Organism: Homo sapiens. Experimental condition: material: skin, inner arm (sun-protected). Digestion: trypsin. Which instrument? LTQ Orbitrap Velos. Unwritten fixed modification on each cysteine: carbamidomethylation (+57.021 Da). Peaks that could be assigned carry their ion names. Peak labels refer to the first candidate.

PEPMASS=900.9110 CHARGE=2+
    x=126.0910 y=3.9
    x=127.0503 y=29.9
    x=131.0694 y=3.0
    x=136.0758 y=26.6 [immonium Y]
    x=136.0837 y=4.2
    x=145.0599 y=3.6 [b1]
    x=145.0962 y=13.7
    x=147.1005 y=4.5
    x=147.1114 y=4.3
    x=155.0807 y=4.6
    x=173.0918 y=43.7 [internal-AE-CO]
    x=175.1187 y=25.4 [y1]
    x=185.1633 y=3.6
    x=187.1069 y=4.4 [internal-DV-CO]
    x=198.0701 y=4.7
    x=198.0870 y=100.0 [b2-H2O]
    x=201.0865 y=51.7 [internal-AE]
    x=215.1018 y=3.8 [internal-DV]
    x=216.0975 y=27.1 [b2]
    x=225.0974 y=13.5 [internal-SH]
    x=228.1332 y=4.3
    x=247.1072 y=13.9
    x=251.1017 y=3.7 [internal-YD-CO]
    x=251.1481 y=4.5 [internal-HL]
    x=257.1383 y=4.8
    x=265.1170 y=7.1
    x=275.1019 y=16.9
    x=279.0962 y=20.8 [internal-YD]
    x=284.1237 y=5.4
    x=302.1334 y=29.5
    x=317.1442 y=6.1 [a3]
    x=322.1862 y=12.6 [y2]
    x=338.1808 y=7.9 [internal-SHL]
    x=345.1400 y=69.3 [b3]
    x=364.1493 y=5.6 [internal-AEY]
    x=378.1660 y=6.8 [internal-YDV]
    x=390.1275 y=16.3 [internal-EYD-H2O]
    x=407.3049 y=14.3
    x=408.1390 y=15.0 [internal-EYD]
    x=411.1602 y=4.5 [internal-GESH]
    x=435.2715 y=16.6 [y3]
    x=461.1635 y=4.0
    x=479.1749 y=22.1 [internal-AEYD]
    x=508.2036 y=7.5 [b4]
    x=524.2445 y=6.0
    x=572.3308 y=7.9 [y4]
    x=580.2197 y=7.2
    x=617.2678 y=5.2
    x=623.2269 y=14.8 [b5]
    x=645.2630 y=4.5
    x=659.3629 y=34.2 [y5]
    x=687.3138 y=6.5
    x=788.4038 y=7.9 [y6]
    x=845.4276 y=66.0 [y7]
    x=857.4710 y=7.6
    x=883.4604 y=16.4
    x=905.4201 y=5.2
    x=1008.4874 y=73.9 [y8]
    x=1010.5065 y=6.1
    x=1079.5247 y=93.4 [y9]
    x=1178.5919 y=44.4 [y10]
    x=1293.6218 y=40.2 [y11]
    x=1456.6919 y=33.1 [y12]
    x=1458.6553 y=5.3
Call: [Carbamyl]-TAEYDVAYGESHLFR
Conf.: 90%
Not ruled out: none
Elemental formula: C80H113N21O27; Precursor error: -2.2 ppm; Cleavages seen: 14 of 14; Protein match: Collagen alpha-1(VI) chain (COL6A1, P12109); Position in protein: 991-1005; Precursor neutral mass: 1799.807 Da; Order taken from the database: none